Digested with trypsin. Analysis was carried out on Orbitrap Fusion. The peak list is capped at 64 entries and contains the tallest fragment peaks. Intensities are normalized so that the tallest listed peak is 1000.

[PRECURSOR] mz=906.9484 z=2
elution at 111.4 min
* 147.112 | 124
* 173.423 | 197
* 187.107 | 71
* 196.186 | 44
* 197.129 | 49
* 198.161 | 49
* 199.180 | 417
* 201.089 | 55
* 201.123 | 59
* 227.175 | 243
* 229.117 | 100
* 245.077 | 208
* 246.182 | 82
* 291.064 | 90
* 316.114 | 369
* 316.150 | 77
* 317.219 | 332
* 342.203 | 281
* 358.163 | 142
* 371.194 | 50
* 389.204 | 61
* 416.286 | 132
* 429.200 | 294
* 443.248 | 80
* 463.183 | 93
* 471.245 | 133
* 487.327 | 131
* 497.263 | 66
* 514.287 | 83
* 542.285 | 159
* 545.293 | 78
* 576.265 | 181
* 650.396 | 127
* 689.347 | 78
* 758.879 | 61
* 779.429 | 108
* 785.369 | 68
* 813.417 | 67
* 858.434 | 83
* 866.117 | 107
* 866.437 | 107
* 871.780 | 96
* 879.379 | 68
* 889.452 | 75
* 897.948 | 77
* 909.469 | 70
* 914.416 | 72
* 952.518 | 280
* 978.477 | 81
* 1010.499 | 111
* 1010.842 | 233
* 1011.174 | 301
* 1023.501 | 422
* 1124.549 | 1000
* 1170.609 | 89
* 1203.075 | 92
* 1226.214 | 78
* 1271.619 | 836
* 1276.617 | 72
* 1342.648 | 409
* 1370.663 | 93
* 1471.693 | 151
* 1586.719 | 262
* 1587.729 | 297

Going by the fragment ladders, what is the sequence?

The 2+ precursor ion, m/z 906.9484, has neutral mass 1811.882 Da.

y ions: C-terminus first, starting mass water plus a proton (19.018):
y1 147.112: +128.094 = K
y2 246.182: +99.070 = V
y3 317.219: +71.037 = A
y4 416.286: +99.067 = V
y5 487.327: +71.041 = A
y6 650.396: +163.069 = Y
y7 779.429: +129.033 = E
y9 1023.501: +244.072 = maybe D + E, or M(+15.99) + P; order not shown
y10 1124.549: +101.048 = T
y11 1271.619: +147.070 = F
y12 1342.648: +71.029 = A
y13 1471.693: +129.045 = E
y14 1586.719: +115.026 = D
End of the y ladder to MH+: 226.17 = possibly L/I + L/I

With a proton (1.007) as the starting point, the b ladder from the N-terminus reads:
b2 227.175: +226.168 = possibly L/I + L/I
b3 342.203: +115.028 = D
b4 471.245: +129.042 = E
b5 542.285: +71.040 = A
b6 689.347: +147.062 = F

Together the steps give <gap 226.168>DEAFT<gap 244.072>EYAVAVK, with each open stretch written as its mass.

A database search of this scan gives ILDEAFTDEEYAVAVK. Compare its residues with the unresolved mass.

226.168 = IL (calculated 226.168)
244.072 = DE (calculated 244.070)
Calculated mass 1811.883 Da; observed 1811.882 Da.

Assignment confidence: near certain
Fragment ions: 147.112 [y1]; 199.180 [a2]; 201.089 [int EA]; 201.123 [int LD-CO]; 227.175 [b2]; 229.117 [int LD]; 245.077 [int DE]; 246.182 [y2]; 316.114 [int DEA]; 317.219 [y3]; 342.203 [b3]; 358.163 [int LDE]; 416.286 [y4]; 429.200 [int LDEA]; 443.248 [a4]; 463.183 [int DEAF]; 471.245 [b4]; 487.327 [y5]; 514.287 [a5]; 542.285 [b5]; 650.396 [y6]; 689.347 [b6]; 779.429 [y7]; 897.948 [precursor-H2O^2]; 1023.501 [y9]; 1124.549 [y10]; 1271.619 [y11]; 1342.648 [y12]; 1471.693 [y13]; 1586.719 [y14]; 1587.729 [y14 iso1]